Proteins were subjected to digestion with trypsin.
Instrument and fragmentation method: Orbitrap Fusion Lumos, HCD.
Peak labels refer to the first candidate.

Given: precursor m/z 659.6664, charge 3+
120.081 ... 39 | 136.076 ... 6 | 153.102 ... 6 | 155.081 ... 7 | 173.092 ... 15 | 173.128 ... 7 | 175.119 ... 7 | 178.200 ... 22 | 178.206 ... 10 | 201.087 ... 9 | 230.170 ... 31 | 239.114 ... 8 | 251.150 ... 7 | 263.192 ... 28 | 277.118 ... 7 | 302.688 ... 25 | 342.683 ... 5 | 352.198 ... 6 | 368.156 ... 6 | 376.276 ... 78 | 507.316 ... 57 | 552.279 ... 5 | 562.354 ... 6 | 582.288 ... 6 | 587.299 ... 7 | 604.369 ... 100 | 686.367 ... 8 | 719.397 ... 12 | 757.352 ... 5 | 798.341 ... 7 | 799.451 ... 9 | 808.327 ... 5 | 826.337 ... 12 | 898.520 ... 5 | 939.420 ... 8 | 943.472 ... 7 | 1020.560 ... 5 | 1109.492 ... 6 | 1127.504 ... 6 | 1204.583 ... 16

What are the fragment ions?
y3 604.369, y1 376.276, y2 507.316, Imm-F 120.081, whole tag 230.170, y3++ 302.688, a2 173.092, b7-H2O 826.337, y4 719.397, b2 201.087, b8-H2O 939.420, TH internal 239.114, HL internal 251.150, FE internal 277.118, ETH internal 368.156, THL internal 352.198, b10-H2O 1127.504, y7 1020.560

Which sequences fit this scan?
EAFEETHLTSLDPMK[TMT6plex] (almost certain, 99%)